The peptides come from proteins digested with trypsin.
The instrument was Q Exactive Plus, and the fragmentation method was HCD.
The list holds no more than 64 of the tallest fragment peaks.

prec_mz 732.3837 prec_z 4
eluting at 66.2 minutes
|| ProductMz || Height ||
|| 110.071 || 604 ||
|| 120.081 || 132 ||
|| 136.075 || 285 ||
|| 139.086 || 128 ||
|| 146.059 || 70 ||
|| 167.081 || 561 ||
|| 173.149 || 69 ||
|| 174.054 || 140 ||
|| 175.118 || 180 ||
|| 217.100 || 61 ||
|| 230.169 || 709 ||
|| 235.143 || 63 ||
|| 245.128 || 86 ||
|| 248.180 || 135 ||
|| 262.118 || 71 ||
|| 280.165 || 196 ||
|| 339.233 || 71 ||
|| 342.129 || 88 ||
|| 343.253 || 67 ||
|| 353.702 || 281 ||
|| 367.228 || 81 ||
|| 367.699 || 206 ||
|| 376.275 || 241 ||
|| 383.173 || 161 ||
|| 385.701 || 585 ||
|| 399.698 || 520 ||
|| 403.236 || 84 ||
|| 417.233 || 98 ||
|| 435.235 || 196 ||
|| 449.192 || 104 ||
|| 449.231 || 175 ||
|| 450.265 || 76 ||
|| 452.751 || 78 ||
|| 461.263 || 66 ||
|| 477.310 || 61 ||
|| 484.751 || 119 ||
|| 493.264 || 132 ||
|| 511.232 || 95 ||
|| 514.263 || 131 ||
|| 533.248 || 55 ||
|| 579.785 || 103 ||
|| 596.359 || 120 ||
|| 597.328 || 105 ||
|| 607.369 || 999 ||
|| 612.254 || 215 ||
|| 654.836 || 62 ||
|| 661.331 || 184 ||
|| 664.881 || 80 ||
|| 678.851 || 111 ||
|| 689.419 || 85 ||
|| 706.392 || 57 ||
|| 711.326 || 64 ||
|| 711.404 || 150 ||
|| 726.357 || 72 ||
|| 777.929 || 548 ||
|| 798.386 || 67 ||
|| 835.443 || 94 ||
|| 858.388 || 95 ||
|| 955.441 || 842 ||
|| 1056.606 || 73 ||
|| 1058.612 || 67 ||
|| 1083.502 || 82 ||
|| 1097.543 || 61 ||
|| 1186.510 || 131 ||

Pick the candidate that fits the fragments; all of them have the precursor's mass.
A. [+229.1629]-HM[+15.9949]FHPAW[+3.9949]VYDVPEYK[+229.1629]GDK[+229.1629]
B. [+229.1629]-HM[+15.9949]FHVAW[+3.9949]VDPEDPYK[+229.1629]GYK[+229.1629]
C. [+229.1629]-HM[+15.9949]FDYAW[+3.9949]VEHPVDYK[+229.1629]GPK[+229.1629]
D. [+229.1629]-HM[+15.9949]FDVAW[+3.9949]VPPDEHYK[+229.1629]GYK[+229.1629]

B, [+229.1629]-HM[+15.9949]FHVAW[+3.9949]VDPEDPYK[+229.1629]GYK[+229.1629].

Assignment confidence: 90%
Interpreted peaks: y6²⁺ at 607.37, intact tag at 230.17, Imm-H at 110.07, y9²⁺ at 777.93, b4²⁺ at 399.70, Imm-Y at 136.08, y1 at 376.28, b3 at 661.33, b5²⁺ at 449.23, Imm-F at 120.08, b2 at 514.26, y3 at 596.36, b6²⁺ at 484.75, b7²⁺ at 579.79, y10²⁺ at 835.44, internal DPE at 342.13, b1 at 367.23, y7²⁺ at 664.88, b2-CH4SO at 450.27, b10-H2O²⁺ at 726.36, a1 at 339.23, b4 at 798.39, y4²⁺ at 477.31